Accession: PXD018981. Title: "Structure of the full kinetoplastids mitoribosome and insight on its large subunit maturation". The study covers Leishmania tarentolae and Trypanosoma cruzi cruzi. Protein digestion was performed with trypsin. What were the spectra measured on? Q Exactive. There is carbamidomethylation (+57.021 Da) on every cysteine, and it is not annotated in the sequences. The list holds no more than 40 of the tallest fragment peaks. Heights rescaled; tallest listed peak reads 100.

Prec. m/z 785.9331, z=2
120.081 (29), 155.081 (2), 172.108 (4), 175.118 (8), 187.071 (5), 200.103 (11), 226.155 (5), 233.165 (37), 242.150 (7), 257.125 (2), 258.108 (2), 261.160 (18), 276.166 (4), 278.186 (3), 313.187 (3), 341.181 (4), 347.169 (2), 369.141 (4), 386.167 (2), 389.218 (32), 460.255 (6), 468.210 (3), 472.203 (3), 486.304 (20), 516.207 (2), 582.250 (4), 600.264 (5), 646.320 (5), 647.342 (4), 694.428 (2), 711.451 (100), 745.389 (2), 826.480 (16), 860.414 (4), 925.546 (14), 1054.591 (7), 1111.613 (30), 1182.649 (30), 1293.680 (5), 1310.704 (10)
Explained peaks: 175.118: y1 +R, 276.166: y2 +T, 486.304: y4 +PI, 711.451: y6 +PK, 826.480: y7 +D, 925.546: y8 +V, 1054.591: y9 +E, 1111.613: y10 +G, 1182.649: y11 +A, 1310.704: y12 +Q, 261.160: b2 +FL, 389.218: b3 +Q, 460.255: b4 +A, 646.320: b6 +GE, 745.389: b7 +V, 860.414: b8 +D, 694.428: y6-NH3, 1293.680: y12-NH3, 647.342: y12-NH3++, 233.165: a2, 172.108: internal QA-CO, 187.071: internal GE, 200.103: internal QA, 226.155: internal PK, 242.150: internal LQ, 257.125: internal QAG, 258.108: internal AGE, 313.187: internal LQA, 341.181: internal DPK, 386.167: internal QAGE, 120.081: immonium F
Candidate: FLQAGEVDPKPITR (almost certain, 99%)
Modifications: none; Matched intensity: 94%; Cleavages seen: 10 of 13; Protein's organism: Leishmania tarentolae; Neutral mass: 1569.852 Da